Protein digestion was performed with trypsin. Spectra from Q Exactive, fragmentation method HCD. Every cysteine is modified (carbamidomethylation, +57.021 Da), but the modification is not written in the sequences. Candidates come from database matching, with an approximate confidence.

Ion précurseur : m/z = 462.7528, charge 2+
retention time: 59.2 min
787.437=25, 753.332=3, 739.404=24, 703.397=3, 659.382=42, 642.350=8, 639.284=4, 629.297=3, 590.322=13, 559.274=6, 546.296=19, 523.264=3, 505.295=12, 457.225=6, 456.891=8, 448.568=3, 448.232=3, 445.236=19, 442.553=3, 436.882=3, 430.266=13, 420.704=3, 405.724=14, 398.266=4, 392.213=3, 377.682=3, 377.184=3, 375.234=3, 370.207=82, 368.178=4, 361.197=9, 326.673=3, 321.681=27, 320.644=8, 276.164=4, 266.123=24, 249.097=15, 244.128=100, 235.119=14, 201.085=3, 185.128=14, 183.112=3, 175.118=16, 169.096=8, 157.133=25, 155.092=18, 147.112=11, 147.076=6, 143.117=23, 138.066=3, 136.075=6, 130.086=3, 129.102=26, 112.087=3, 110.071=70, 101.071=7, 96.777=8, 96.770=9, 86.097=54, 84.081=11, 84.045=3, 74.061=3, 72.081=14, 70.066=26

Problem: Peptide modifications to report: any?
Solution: No, there is none to report.

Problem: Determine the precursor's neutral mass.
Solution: 923.491 Da, obtained as 2 × (m/z − 1.00728).

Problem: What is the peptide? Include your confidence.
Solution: HQLSGIGGR (0.99)

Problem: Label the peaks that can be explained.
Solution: imm Q-17 at 84.045, imm L/I at 86.097, imm Q at 101.071, imm H at 110.071, imm R-17 at 112.087, y1 at 175.118, b2-17 at 249.097, b2 at 266.123, y7-17^2+ at 321.681, b3-18 at 361.197, b4-18 at 448.232, b5 at 523.264, y6 at 546.296, y7-17 at 642.350, y7 at 659.382, y8 at 787.437

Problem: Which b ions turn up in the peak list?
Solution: b2 and b5.

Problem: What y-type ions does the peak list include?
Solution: y1, y6, y7 and y8.

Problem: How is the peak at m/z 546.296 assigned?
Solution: The ion observed at m/z 546.296 is y6. It represents the last 6 residues (SGIGGR), charge 1+.